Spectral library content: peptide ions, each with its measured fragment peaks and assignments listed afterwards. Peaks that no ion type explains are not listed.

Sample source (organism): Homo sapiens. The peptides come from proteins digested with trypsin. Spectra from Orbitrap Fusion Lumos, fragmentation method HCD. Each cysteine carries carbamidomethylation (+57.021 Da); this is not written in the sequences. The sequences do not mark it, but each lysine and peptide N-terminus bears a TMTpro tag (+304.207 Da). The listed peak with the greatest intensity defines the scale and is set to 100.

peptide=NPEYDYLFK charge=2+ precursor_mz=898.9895
1. productMz=136.076 | rel_int=5 | ion=Imm-Y
2. productMz=305.214 | rel_int=26 | ion=cleaved tag
3. productMz=391.263 | rel_int=12 | ion=a1
4. productMz=419.258 | rel_int=100 | ion=b1
5. productMz=451.321 | rel_int=56 | ion=y1
6. productMz=505.194 | rel_int=12 | ion=int(PEYD)
7. productMz=598.389 | rel_int=32 | ion=y2
8. productMz=645.354 | rel_int=18 | ion=b3
9. productMz=711.472 | rel_int=15 | ion=y3
10. productMz=808.417 | rel_int=9 | ion=b4
11. productMz=874.537 | rel_int=26 | ion=y4
12. productMz=923.444 | rel_int=30 | ion=b5
13. productMz=989.562 | rel_int=8 | ion=y5
14. productMz=1086.507 | rel_int=13 | ion=b6
15. productMz=1199.589 | rel_int=11 | ion=b7
16. productMz=1378.723 | rel_int=21 | ion=y8
ID confidence: very strong, 99%

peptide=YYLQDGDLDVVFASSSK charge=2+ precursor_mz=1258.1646
1. productMz=468.278 | rel_int=65 | ion=b1
2. productMz=631.342 | rel_int=80 | ion=b2
3. productMz=712.416 | rel_int=69 | ion=y4
4. productMz=744.425 | rel_int=52 | ion=b3
5. productMz=783.454 | rel_int=54 | ion=y5
6. productMz=930.522 | rel_int=100 | ion=y6
7. productMz=987.511 | rel_int=84 | ion=b5
8. productMz=1029.591 | rel_int=55 | ion=y7
9. productMz=1387.670 | rel_int=81 | ion=b9
10. productMz=1486.739 | rel_int=57 | ion=b10
ID confidence: strong, 90%